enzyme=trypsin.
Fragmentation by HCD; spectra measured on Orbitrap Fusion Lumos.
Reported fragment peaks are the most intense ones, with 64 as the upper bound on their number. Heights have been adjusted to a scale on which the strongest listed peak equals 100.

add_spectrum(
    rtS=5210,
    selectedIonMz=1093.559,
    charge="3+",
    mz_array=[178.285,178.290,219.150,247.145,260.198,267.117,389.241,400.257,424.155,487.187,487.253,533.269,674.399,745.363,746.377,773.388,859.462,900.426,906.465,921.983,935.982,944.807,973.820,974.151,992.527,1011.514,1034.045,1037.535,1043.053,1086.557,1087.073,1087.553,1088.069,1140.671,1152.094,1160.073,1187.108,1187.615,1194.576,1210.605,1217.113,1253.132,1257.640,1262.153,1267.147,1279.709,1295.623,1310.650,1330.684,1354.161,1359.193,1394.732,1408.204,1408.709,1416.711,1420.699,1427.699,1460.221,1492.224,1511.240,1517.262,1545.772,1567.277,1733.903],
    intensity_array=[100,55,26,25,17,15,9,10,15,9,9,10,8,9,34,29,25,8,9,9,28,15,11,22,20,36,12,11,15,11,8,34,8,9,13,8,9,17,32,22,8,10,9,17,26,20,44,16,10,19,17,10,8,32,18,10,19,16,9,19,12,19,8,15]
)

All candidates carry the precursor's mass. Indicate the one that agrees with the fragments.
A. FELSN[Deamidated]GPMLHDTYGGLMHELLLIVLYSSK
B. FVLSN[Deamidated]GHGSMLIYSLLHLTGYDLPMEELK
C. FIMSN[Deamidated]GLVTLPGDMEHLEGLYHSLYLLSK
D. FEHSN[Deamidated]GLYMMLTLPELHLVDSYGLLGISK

Answer: B

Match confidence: 0.98
Peak identities:
m/z 219.150: a2
m/z 247.145: b2
m/z 260.198: y2
m/z 389.241: y3
m/z 487.187: internal PMEE
m/z 745.363: b14-H2O++
m/z 746.377: y6
m/z 773.388: y13++
m/z 859.462: y7
m/z 900.426: b9
m/z 935.982: b17++
m/z 973.820: y26+++
m/z 974.151: y26+++ 13C
m/z 992.527: b18++
m/z 1011.514: y17++
m/z 1034.045: b19-H2O++
m/z 1043.053: b19++
m/z 1087.553: parent-H2O+++
m/z 1194.576: y10
m/z 1210.605: b22++
m/z 1257.640: b12
m/z 1262.153: y22++
m/z 1267.147: b23++
m/z 1295.623: y11
m/z 1330.684: y23++
m/z 1359.193: y24++
m/z 1408.204: y25-NH3++
m/z 1408.709: y12
m/z 1416.711: y25++
m/z 1420.699: b13
m/z 1460.221: y26++
m/z 1545.772: y13
m/z 1733.903: b16